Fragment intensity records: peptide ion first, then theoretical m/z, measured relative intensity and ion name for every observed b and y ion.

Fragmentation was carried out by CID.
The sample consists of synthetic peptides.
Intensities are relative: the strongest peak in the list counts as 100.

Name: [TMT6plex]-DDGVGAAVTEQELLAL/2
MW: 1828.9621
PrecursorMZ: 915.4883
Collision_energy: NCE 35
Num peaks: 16
345.197 24 b1+
460.224 5 b2+
558.350 5 y5+
616.314 38 b4+
673.335 10 b5+
686.408 14 y6+
744.373 52 b6+
815.451 100 y7+
1015.567 33 y9+
1086.604 10 y10+
1144.568 33 b10+
1214.663 10 y12+
1272.627 10 b11+
1401.670 10 b12+
1485.780 5 y15+
1514.754 14 b13+

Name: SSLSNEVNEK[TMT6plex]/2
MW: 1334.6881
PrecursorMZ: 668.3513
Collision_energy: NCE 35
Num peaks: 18
288.155 8 b3+
375.187 6 b4+
376.276 46 y1+
489.230 4 b5+
505.318 25 y2+
524.777 12 y7++
581.319 31 y8++
618.273 25 b6+
619.361 100 y3+
624.835 13 y9++
717.341 15 b7+
718.430 54 y4+
831.384 6 b8+
847.472 17 y5+
960.427 12 b9+
961.515 19 y6+
1048.547 19 y7+
1161.631 2 y8+

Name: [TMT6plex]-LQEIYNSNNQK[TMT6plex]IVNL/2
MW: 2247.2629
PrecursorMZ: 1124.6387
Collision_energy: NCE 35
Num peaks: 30
343.254 6 b1+
471.313 12 b2+
600.355 45 b3+
686.891 1 y10++
713.440 46 b4+
768.423 2 y11++
815.555 9 y5+
824.965 1 y12++
876.503 39 b5+
889.486 1 y13++
895.994 89 b11++
943.614 17 y6+
952.536 93 b12++
953.515 7 y14++
990.546 17 b6+
1002.070 28 b13++
1057.657 8 y7+
1059.091 79 b14++
1077.578 2 b7+
1171.700 9 y8+
1191.621 3 b8+
1258.732 100 y9+
1305.664 3 b9+
1372.775 8 y10+
1433.722 3 b10+
1535.838 7 y11+
1648.922 3 y12+
1777.965 2 y13+
1790.980 1 b11+
1906.023 1 y14+

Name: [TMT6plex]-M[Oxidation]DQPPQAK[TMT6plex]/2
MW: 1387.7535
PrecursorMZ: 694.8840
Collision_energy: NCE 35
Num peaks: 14
376.276 15 y1+
377.206 6 b1+
385.242 2 y5++
447.313 10 y2+
492.233 64 b2+
575.371 81 y3+
620.291 56 b3+
672.424 27 y4+
717.344 2 b4+
769.477 100 y5+
897.536 52 y6+
942.455 3 b6+
1012.562 12 y7+
1013.492 12 b7+

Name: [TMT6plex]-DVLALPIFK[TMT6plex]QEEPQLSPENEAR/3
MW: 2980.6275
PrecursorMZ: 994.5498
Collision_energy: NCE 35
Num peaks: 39
345.197 20 b1+
444.266 25 b2+
489.242 13 y4+
557.350 37 b3+
570.786 1 y10++
618.284 2 y5+
628.387 68 b4+
635.307 1 y11++
699.828 2 y12++
715.337 33 y6+
728.471 20 b9++
741.471 72 b5+
792.500 13 b10++
802.369 25 y7+
838.524 2 b6+
857.021 32 b11++
915.453 10 y8+
921.542 76 b12++
942.487 16 y14++
951.608 10 b7+
970.069 3 b13++
1016.021 7 y15++
1034.098 13 b14++
1043.512 3 y9+
1072.563 3 y16++
1090.640 2 b15++
1098.676 5 b8+
1121.089 48 y17++
1140.564 100 y10+
1213.150 14 y19++
1269.607 55 y11+
1368.747 4 b20++
1398.650 16 y12+
1404.265 25 b21++
1455.934 2 b9+
1526.708 12 y13+
1713.035 2 b11+
1842.078 5 b12+
1883.966 2 y14+

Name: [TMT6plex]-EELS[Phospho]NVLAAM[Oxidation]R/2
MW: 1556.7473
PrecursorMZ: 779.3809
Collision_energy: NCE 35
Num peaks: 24
289.160 4 y5++
322.154 14 y2+
359.213 40 b1+
393.191 31 y3+
395.716 2 y7++
464.229 93 y4+
479.215 17 y8++
488.255 58 b2+
535.757 5 y9++
577.313 91 y5+
600.278 37 y10++
601.339 100 b3+
676.381 85 y6+
768.338 75 b4+
790.424 82 y7+
882.381 11 b5+
957.422 35 y8+
981.449 90 b6+
1070.506 40 y9+
1094.533 64 b7+
1165.570 50 b8+
1199.549 43 y10+
1236.607 20 b9+
1383.643 38 b10+

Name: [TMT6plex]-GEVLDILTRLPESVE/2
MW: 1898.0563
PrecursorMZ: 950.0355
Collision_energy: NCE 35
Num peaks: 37
287.192 1 b1+
415.224 1 y7++
416.234 9 b2+
463.203 1 y4+
465.748 1 y8++
515.303 7 b3+
522.290 1 y9++
560.256 10 y5+
578.832 1 y10++
613.869 9 b9++
628.387 6 b4+
636.346 2 y11++
670.411 5 b10++
673.340 5 y6+
692.888 4 y12++
718.937 9 b11++
742.422 13 y13++
743.414 44 b5+
783.459 37 b12++
806.943 6 y14++
826.975 24 b13++
829.441 10 y7+
856.498 13 b6+
876.509 100 b14++
930.489 13 y8+
969.582 8 b7+
1043.573 6 y9+
1070.630 6 b8+
1156.657 26 y10+
1226.731 7 b9+
1271.684 8 y11+
1339.815 7 b10+
1384.768 5 y12+
1436.867 1 b11+
1483.837 5 y13+
1612.879 3 y14+
1652.942 1 b13+

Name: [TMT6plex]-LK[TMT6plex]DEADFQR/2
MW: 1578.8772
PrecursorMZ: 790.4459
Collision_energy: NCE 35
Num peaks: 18
303.178 1 y2+
343.254 2 b1+
450.246 80 y3+
565.273 14 y4+
619.322 3 y8++
636.310 18 y5+
639.361 4 b7++
700.512 8 b2+
703.390 19 b8++
765.353 62 y6+
815.539 70 b3+
880.380 6 y7+
944.582 13 b4+
1015.619 4 b5+
1130.646 100 b6+
1237.637 4 y8+
1277.714 4 b7+
1405.773 10 b8+